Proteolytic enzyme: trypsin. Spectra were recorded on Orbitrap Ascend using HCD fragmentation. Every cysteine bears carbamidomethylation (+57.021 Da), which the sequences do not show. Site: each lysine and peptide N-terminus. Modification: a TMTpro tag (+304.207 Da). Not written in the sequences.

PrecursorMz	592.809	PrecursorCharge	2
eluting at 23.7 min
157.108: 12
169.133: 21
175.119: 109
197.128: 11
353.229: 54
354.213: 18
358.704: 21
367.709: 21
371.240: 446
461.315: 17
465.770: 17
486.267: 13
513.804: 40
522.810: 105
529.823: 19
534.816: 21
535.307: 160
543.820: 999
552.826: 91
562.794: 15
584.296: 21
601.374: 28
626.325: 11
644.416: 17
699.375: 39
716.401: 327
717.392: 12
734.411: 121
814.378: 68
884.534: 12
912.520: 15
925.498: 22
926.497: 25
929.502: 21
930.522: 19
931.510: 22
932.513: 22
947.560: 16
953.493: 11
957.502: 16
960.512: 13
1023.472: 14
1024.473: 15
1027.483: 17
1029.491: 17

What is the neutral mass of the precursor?
The calculation (m/z − 1.00728) × 2 returns 1183.603 Da.

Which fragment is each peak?
157.108 → y1-H2O
169.133 → PV-CO internal
175.119 → y1
197.128 → PV internal
353.229 → y3-H2O
354.213 → y3-NH3
358.704 → b4-H3PO4 2+
371.240 → y3
461.315 → b1
486.267 → y4
543.820 → precursor-H3PO4 2+
584.296 → precursor-NH3 2+
601.374 → b3-H3PO4
626.325 → y6-H3PO4
716.401 → b4-H3PO4
814.378 → b4
912.520 → b6-H3PO4

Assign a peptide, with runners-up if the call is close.
RAS(ph)DPVR (prob. 0.99)

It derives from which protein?
Zinc finger protein GLI2 (GLI2, P10070), residues 968 to 974; the same sequence is also encoded elsewhere (other genes: 1).

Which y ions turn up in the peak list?
y1, y3 and y4.

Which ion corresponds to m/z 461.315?
m/z 461.315: b1, the first residue (R), charge 1+.

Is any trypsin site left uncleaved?
Count: 1. Location: after R1.